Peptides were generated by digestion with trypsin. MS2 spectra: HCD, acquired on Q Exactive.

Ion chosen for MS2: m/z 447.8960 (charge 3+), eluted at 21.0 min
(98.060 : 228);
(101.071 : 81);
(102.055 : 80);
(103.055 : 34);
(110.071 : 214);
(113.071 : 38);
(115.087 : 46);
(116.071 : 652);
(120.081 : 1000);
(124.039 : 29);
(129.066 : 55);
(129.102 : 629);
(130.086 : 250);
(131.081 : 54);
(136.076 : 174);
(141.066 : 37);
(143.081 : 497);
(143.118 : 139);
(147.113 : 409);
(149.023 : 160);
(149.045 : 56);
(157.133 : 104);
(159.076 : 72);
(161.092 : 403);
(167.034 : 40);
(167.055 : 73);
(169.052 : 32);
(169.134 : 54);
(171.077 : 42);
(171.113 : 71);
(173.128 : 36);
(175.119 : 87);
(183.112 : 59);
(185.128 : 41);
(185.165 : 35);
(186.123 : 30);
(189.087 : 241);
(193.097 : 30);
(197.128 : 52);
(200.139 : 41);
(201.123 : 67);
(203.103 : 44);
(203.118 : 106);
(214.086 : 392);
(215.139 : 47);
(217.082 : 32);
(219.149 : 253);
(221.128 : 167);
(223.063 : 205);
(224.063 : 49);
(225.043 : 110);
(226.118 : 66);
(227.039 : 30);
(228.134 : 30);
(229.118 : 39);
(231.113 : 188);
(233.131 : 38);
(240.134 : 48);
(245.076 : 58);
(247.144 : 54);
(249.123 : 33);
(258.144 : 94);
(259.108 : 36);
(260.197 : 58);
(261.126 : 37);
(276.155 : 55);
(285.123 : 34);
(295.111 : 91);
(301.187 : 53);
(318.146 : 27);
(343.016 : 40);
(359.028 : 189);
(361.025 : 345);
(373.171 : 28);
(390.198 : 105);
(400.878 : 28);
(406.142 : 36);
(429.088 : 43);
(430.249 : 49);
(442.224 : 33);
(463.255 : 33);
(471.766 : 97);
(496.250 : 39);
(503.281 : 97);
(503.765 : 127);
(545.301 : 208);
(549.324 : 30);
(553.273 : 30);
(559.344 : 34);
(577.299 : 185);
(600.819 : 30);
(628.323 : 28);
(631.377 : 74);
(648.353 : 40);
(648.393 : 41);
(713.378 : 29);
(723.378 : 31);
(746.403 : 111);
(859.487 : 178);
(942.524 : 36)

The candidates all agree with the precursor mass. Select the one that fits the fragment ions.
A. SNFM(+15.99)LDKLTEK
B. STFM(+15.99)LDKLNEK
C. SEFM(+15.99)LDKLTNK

B

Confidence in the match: 99%
Peak assignments: 147.113 is y1, 276.155 is y2, 390.198 is y3, 503.281 is y4, 631.377 is y5, 746.403 is y6, 859.487 is y7, 430.249 is y7++, 503.765 is y8++, 577.299 is y9++, 189.087 is b2, 129.102 is y1-H2O, 130.086 is y1-NH3, 258.144 is y2-H2O, 373.171 is y3-NH3, 942.524 is y8-CH4SO, 471.766 is y8-CH4SO++, 545.301 is y9-CH4SO++, 171.077 is b2-H2O, 318.146 is b3-H2O, 161.092 is a2, 442.224 is parent-NH3+++, 102.055 is imm(E), 120.081 is imm(F)